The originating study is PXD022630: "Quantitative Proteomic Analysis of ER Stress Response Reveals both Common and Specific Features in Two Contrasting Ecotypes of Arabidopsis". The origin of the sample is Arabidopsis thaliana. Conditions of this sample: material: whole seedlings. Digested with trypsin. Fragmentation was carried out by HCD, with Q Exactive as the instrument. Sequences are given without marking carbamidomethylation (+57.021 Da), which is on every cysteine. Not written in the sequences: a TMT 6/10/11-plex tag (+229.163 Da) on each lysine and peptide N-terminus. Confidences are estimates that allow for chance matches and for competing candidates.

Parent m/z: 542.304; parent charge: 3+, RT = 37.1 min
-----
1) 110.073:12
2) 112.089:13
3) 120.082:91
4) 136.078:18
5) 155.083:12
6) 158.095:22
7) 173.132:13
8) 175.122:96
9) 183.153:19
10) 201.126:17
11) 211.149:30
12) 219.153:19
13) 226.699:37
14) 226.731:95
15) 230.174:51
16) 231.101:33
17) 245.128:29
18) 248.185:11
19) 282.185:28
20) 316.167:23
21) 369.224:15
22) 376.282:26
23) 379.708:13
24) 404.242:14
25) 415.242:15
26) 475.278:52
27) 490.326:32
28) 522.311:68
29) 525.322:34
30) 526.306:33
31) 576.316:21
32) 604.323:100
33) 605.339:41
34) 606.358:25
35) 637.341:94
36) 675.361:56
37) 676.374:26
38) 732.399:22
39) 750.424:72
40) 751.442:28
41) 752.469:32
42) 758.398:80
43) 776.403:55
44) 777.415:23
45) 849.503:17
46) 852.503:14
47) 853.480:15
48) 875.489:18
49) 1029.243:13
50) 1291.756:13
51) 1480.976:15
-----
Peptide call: SSAEATVIDIFSR
Confidence in the match: 0.99
Lower-ranked matches: -
Intensity explained: 57%
Bond coverage: 9 of 12
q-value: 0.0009
Observed mass: 1623.890 Da
Peak assignments: 604.32 (b4); 175.12 (y1); 637.34 (y5); 120.08 (immonium F); 758.40 (b6-H2O); 750.42 (y6); 522.31 (y4); 675.36 (b5); 776.40 (b6); 475.28 (b3); 230.17 (cleaved tag); 245.13 (y2-NH3); 676.37 (b5 isotope); 777.42 (b6 isotope); 158.10 (y1-NH3); 875.49 (b7); 849.50 (y7); 201.13 (TV internal); 404.24 (b2); 112.09 (immonium R-NH3); 173.13 (TV-CO internal)